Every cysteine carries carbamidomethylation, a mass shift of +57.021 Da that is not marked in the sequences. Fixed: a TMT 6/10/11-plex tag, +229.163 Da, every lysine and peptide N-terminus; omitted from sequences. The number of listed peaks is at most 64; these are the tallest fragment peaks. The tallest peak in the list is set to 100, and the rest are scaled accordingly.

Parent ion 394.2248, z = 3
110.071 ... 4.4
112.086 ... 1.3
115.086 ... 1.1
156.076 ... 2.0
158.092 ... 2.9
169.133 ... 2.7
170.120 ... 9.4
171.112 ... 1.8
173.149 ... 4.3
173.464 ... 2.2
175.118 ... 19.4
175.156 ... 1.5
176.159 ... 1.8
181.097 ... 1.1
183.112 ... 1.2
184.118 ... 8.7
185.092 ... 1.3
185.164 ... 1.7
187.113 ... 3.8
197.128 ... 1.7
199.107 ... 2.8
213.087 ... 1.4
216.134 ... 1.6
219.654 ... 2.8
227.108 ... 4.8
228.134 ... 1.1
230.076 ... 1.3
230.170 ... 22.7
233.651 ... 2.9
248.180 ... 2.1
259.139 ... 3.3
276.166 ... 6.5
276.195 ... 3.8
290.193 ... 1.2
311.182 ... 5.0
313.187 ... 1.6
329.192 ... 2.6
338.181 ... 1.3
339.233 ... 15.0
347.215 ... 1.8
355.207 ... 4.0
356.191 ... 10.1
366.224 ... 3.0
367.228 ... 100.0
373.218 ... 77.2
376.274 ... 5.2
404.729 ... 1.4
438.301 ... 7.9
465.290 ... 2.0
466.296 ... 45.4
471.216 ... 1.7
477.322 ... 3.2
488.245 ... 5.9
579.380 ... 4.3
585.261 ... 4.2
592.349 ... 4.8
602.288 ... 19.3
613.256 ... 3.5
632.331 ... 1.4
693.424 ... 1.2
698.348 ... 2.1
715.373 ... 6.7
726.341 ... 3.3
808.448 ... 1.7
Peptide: HVLNDPTR 0.99
PTMs: only the fixed ones
Molecular formula: C48[13C]4H86N15[15N]O15
Error: -3.2 ppm
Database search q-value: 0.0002
From protein: Uncharacterized protein (CTHT_0012200, G0S135)
Neutral mass: 1179.653 Da
Order not fixed by the main ion series: none
Annotation:
110.071 ... 4.4 <imm H>
112.086 ... 1.3 <imm R-NH3>
115.086 ... 1.1 <unassigned>
156.076 ... 2.0 <unassigned>
158.092 ... 2.9 <y1-NH3>
169.133 ... 2.7 <unassigned>
170.120 ... 9.4 <unassigned>
171.112 ... 1.8 <internal PT-CO>
173.149 ... 4.3 <unassigned>
173.464 ... 2.2 <unassigned>
175.118 ... 19.4 <y1>
175.156 ... 1.5 <unassigned>
176.159 ... 1.8 <unassigned>
181.097 ... 1.1 <internal PT-H2O>
183.112 ... 1.2 <unassigned>
184.118 ... 8.7 <b1^2>
185.092 ... 1.3 <internal DP-CO>
185.164 ... 1.7 <unassigned>
187.113 ... 3.8 <y3^2>
197.128 ... 1.7 <unassigned>
199.107 ... 2.8 <internal PT>
213.087 ... 1.4 <internal DP>
216.134 ... 1.6 <unassigned>
219.654 ... 2.8 <unassigned>
227.108 ... 4.8 <unassigned>
228.134 ... 1.1 <internal LN>
230.076 ... 1.3 <internal ND>
230.170 ... 22.7 <tag ion>
233.651 ... 2.9 <b2^2>
248.180 ... 2.1 <unassigned>
259.139 ... 3.3 <y2-NH3>
276.166 ... 6.5 <y2>
276.195 ... 3.8 <unassigned>
290.193 ... 1.2 <b3^2>
311.182 ... 5.0 <unassigned>
313.187 ... 1.6 <unassigned>
329.192 ... 2.6 <unassigned>
338.181 ... 1.3 <unassigned>
339.233 ... 15.0 <a1>
347.215 ... 1.8 <b4^2>
355.207 ... 4.0 <y3-H2O>
356.191 ... 10.1 <y3-NH3>
366.224 ... 3.0 <unassigned>
367.228 ... 100.0 <b1>
373.218 ... 77.2 <y3>
376.274 ... 5.2 <unassigned>
404.729 ... 1.4 <b5^2>
438.301 ... 7.9 <a2>
465.290 ... 2.0 <unassigned>
466.296 ... 45.4 <b2>
471.216 ... 1.7 <y4-NH3>
477.322 ... 3.2 <unassigned>
488.245 ... 5.9 <y4>
579.380 ... 4.3 <b3>
585.261 ... 4.2 <y5-NH3>
592.349 ... 4.8 <unassigned>
602.288 ... 19.3 <y5>
613.256 ... 3.5 <unassigned>
632.331 ... 1.4 <unassigned>
693.424 ... 1.2 <b4>
698.348 ... 2.1 <y6-NH3>
715.373 ... 6.7 <y6>
726.341 ... 3.3 <unassigned>
808.448 ... 1.7 <b5>

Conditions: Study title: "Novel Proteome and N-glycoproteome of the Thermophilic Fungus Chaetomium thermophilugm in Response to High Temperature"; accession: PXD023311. The sample is from Thermochaetoides thermophila. Sample conditions: strain: CGMCC 3.17990; material: mycelium; medium: CCM medium; time: 3 days growth; temperature: 30, 50 and 55 °C mixed in one TMT set; fraction: 3. Digest: trypsin. Instrument: Q Exactive Plus (fragmentation by HCD).